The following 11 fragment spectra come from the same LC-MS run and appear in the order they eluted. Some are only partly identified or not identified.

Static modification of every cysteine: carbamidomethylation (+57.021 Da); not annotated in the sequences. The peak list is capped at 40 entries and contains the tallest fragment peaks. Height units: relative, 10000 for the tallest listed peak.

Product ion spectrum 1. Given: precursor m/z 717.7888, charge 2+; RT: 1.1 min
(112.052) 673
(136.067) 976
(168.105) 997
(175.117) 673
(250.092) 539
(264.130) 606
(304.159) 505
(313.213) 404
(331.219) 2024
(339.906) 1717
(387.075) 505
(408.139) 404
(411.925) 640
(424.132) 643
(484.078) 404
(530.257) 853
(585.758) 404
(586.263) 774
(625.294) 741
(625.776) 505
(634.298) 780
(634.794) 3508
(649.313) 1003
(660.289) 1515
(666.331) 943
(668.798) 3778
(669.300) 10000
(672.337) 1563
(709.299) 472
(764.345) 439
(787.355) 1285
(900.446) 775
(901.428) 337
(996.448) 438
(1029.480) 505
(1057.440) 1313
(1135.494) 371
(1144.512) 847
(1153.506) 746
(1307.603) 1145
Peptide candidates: none found
Measured neutral mass: 1433.563 Da

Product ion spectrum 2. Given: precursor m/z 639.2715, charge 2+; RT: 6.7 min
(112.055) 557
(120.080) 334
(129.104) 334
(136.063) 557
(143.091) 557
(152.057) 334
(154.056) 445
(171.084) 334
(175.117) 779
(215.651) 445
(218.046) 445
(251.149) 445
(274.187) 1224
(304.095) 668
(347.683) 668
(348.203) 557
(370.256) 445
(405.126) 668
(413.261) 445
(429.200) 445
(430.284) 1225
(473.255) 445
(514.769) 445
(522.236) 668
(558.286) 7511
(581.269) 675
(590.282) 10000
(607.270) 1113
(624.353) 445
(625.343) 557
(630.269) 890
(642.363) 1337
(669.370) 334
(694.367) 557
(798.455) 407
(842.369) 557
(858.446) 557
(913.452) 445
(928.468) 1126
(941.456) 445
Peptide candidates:
- SM[Oxidation]SFS[Phospho]PDRVR 85%
- SM[Oxidation]S[Phospho]FSPDRVR 10%
Measured neutral mass: 1276.528 Da
Interpreted peaks for the leading candidate:
120.080 imm. F
175.117 y1
274.187 y2
304.095 b3-H2O
413.261 y3-NH3
430.284 y3
473.255 y8-H3PO4++
522.236 y8++
590.282 parent-H3PO4++
607.270 parent-CH4SO++
624.353 y5-H2O
625.343 y5-NH3
630.269 parent-H2O++
642.363 y5
858.446 y7-H3PO4

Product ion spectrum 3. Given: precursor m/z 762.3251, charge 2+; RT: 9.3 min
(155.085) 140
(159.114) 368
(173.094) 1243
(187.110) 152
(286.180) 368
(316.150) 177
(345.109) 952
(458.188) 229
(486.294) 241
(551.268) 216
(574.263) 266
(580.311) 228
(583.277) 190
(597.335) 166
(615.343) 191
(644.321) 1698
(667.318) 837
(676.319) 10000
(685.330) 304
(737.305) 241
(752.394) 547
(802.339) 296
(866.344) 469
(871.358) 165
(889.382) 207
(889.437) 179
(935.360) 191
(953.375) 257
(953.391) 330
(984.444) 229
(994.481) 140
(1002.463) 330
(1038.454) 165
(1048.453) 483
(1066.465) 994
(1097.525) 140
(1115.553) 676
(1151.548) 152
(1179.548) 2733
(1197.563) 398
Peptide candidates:
- DGGDLEWM[Oxidation]DREGK 45%
Measured neutral mass: 1522.636 Da
Interpreted peaks:
187.110 y2-NH3
316.150 y3-NH3
345.109 b4
458.188 b5
1002.463 y8-CH4SO
1048.453 y8-H2O
1066.465 y8
1115.553 y9-CH4SO
1179.548 y9

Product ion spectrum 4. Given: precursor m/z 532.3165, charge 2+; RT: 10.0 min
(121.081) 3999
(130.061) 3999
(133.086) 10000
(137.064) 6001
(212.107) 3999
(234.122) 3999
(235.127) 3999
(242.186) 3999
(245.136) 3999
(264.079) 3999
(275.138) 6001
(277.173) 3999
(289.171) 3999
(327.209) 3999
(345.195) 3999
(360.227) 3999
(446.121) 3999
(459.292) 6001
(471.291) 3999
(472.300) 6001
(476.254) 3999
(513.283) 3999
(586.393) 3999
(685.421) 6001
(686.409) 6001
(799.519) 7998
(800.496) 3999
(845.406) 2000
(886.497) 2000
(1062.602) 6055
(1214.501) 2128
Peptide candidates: unassigned
Measured neutral mass: 1062.618 Da

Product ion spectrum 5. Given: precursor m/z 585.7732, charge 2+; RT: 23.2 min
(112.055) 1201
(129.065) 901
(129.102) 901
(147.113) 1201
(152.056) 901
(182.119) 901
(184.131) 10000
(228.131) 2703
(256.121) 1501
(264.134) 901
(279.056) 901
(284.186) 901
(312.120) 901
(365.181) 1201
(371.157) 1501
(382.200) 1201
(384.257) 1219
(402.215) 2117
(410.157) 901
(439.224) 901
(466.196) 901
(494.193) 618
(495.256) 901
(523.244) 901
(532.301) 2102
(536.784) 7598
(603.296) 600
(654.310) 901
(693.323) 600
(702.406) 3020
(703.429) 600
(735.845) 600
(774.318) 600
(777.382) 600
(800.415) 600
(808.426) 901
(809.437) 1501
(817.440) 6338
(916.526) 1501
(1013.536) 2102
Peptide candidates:
- S[Phospho]SVDGLNTAVK 65%
- SS[Phospho]VDGLNTAVK 20%
Measured neutral mass: 1169.532 Da
Interpreted peaks for the leading candidate:
129.102 y1-H2O
147.113 y1
371.157 b4-H3PO4
532.301 y5
536.784 parent-H3PO4++
702.406 y7
800.415 y8-NH3
817.440 y8
916.526 y9

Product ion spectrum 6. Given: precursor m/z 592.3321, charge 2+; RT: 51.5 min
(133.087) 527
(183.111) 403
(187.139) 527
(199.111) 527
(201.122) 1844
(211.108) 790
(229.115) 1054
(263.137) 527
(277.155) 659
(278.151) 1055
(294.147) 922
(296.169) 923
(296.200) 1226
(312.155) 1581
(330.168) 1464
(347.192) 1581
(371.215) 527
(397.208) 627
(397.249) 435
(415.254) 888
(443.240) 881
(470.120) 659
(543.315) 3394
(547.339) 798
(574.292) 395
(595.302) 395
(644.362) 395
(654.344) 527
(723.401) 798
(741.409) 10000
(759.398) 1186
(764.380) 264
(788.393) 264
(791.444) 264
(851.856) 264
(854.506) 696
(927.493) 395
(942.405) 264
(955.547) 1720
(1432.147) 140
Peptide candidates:
- EVTIPTPVAEK 99%
Measured neutral mass: 1182.650 Da
Interpreted peaks:
201.122 a2
211.108 b2-H2O
229.115 b2
312.155 b3-H2O
330.168 b3
347.192 y3
371.215 y7++
397.208 int(PVAE)
543.315 y5
644.362 y6
723.401 y7-H2O
741.409 y7
854.506 y8
955.547 y9

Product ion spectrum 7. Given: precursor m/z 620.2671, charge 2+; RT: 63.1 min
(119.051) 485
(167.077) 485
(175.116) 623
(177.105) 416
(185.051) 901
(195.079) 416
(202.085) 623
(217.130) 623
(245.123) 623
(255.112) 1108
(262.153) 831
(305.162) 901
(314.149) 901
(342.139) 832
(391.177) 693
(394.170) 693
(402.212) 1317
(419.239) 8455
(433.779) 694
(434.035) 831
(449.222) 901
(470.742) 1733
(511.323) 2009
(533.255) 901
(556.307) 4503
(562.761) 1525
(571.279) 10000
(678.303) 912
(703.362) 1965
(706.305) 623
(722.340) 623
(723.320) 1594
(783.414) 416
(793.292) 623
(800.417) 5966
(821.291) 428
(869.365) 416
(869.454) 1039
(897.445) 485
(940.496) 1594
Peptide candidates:
- SNAS[Phospho]PFHPFR 98%
Measured neutral mass: 1238.520 Da
Interpreted peaks:
175.116 y1
202.085 b2
245.123 a3
255.112 b3-H2O
305.162 y2-NH3
342.139 b4-H3PO4
402.212 y3-NH3
419.239 y3
470.742 y8-H3PO4++
556.307 y4
571.279 parent-H3PO4++
703.362 y5
723.320 b7-H3PO4
800.417 y6
821.291 b7
869.454 y7-H3PO4
940.496 y8-H3PO4

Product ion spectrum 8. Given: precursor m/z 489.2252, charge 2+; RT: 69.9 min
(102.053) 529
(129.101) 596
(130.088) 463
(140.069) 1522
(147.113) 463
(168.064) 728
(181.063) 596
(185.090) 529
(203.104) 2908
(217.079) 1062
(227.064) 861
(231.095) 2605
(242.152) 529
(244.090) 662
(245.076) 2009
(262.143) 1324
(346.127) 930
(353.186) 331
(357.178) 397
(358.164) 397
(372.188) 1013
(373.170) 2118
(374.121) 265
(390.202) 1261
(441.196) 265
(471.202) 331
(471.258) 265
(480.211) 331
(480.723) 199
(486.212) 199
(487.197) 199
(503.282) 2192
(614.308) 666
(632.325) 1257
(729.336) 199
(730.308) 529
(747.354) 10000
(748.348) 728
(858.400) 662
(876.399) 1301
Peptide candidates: unknown
Measured neutral mass: 976.436 Da

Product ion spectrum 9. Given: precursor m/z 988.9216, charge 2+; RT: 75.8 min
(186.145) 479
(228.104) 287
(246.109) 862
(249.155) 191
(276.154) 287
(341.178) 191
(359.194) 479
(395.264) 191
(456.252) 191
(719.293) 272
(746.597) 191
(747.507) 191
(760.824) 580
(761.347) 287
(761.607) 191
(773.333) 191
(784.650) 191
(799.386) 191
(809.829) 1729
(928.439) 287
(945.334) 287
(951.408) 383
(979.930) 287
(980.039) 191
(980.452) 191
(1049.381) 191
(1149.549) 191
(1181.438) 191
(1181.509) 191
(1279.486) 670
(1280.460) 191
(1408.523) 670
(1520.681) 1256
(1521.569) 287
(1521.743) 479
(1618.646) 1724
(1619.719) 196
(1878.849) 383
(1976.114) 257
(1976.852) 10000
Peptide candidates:
- SSALPIETEYS[Phospho]GEAGEEK 90%
Measured neutral mass: 1975.829 Da
Interpreted peaks:
246.109 b3
276.154 y2
341.178 b4-H2O
359.194 b4
395.264 int(ALPI)
456.252 b5
809.829 y14++
951.408 y9-H3PO4
979.930 parent-H2O++
1049.381 y9
1181.509 y11-H3PO4
1279.486 y11
1408.523 y12
1520.681 y14-H3PO4
1521.569 y13
1618.646 y14
1976.852 parent

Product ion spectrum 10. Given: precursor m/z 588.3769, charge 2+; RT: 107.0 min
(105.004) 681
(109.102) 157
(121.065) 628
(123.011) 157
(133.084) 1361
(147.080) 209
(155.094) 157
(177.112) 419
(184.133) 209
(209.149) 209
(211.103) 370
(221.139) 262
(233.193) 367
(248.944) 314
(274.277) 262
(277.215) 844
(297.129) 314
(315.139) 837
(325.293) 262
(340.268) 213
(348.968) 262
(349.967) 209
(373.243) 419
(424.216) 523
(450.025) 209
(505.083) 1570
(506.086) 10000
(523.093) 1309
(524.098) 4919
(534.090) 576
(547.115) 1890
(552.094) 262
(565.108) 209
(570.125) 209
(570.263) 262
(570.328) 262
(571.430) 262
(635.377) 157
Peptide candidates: not identified
Measured neutral mass: 1174.739 Da

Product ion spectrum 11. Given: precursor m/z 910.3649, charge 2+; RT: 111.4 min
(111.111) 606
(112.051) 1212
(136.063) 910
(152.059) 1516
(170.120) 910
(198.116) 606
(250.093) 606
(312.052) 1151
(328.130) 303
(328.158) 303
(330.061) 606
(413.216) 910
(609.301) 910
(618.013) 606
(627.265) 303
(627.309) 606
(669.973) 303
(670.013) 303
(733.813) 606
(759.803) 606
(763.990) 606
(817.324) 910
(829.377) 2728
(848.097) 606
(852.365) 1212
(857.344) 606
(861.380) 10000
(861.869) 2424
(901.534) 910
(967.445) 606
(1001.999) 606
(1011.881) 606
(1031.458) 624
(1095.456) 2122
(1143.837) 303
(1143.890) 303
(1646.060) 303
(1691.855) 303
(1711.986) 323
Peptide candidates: unassigned
Measured neutral mass: 1818.715 Da

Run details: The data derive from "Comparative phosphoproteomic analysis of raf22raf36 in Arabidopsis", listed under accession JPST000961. Species of origin: Arabidopsis thaliana. Protease used: trypsin. Tandem mass spectra were obtained on TripleTOF 5600.